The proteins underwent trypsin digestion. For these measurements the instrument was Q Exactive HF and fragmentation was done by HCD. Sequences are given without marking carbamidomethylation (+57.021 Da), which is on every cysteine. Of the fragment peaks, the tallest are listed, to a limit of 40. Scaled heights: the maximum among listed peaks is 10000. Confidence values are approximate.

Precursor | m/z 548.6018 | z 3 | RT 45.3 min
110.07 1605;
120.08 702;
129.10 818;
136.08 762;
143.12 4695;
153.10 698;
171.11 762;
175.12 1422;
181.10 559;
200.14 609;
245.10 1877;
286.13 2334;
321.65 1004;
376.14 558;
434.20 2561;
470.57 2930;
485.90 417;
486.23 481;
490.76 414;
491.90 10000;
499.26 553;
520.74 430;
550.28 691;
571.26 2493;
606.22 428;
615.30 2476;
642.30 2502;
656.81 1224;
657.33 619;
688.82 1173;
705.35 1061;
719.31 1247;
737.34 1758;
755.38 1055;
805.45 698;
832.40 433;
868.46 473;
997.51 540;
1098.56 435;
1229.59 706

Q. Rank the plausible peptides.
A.
1. GLPM[Oxidation]MTELLAHGSDR	firm, 98%

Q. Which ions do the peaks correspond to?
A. [(175.12, "y1"), (434.20, "y4"), (571.26, "y5"), (286.13, "y5 2+"), (642.30, "y6"), (321.65, "y6 2+"), (755.38, "y7"), (868.46, "y8"), (997.51, "y9"), (499.26, "y9 2+"), (1098.56, "y10"), (1229.59, "y11"), (615.30, "y11 2+"), (688.82, "y12 2+"), (737.34, "y13 2+"), (491.90, "y13 3+"), (171.11, "b2"), (705.35, "y13-CH4SO 2+"), (153.10, "b2-H2O"), (143.12, "a2"), (245.10, "internal PM[Oxidation]"), (606.22, "internal PM[Oxidation]MTE"), (719.31, "internal PM[Oxidation]MTEL"), (110.07, "H immonium")]